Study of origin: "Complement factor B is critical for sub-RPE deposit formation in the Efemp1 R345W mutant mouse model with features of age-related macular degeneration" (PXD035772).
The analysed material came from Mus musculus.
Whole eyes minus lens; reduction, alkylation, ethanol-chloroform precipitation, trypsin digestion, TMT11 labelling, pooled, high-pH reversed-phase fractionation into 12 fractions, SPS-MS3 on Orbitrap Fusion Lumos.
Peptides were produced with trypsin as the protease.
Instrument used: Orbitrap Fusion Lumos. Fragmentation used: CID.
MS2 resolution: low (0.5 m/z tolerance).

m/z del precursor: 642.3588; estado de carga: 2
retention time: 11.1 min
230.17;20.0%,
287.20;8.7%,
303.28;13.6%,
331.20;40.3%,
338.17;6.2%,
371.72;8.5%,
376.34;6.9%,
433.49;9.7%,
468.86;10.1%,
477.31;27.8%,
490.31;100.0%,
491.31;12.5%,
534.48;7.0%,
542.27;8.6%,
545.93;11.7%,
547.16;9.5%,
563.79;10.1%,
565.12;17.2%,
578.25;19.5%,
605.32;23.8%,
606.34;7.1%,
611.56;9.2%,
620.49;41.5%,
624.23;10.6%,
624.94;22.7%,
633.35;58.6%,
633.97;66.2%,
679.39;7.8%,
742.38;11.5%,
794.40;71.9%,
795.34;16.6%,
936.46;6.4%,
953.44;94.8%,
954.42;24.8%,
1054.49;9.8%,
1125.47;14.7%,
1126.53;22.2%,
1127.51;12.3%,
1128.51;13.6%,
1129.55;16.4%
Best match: [TMT6plex]-TPNHDGGK[TMT6plex]
P(correct): 99%
Chemical formula: C49[13C]8H92N14[15N]2O17
Calculated mass: 1282.7035 Da
Matched intensity: 59%
Bonds covered: 5 of 7
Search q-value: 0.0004
From protein: Neural cell adhesion molecule 1 (Ncam1, P13595)
Measured neutral mass: 1282.703 Da
Order not fixed by the main ion series: P2-N3
Marked peaks:
- 376.34: y1
- 490.31: y3
- 605.32: y4
- 742.38: y5
- 371.72: y5 2+
- 953.44: y7
- 477.31: y7 2+
- 331.20: b1
- 542.27: b3
- 679.39: b4
- 794.40: b5
- 936.46: y7-NH3
- 303.28: a1 or y4 2+
- 633.35: prec-H2O 2+
- 491.31: y3 isotope
- 606.34: y4 isotope
- 795.34: b5 isotope
- 954.42: y7 isotope